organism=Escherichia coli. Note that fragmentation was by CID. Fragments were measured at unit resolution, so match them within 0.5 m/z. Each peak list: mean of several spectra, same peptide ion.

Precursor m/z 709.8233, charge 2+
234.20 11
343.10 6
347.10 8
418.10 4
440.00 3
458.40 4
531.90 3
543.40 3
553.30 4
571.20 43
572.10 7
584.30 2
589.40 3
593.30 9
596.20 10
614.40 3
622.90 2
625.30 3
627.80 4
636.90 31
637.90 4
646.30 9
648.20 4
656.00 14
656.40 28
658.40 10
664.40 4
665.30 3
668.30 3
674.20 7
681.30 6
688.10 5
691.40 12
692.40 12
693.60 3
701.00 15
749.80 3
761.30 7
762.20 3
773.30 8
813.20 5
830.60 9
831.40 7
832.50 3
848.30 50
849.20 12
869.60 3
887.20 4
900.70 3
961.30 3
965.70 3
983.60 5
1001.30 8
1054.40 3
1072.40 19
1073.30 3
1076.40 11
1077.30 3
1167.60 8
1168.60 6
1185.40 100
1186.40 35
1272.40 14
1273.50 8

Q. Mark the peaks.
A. 234.20 y3; 343.10 b4; 347.10 y4; 418.10 y5; 440.00 b5-H2O; 553.30 b6-H2O; 571.20 b6; 572.10 b6 iso1; 589.40 y7; 646.30 y8; 658.40 b7; 701.00 p-H2O²⁺; 761.30 y9; 762.20 y9 iso1; 773.30 b8; 848.30 y10; 849.20 y10 iso1; 887.20 b10; 961.30 y11; 1001.30 b11; 1054.40 b12-H2O; 1072.40 b12; 1073.30 b12 iso1; 1076.40 y12; 1077.30 y12 iso1; 1167.60 b13-H2O; 1168.60 b13-H2O iso1; 1185.40 b13; 1186.40 b13 iso1; 1272.40 b14; 1273.50 b14 iso1

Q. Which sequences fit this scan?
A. GVGEDISDGGNAISGA (99%)

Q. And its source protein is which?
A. Entericidin B (ecnB, P0ADB7), residues 27 to 42.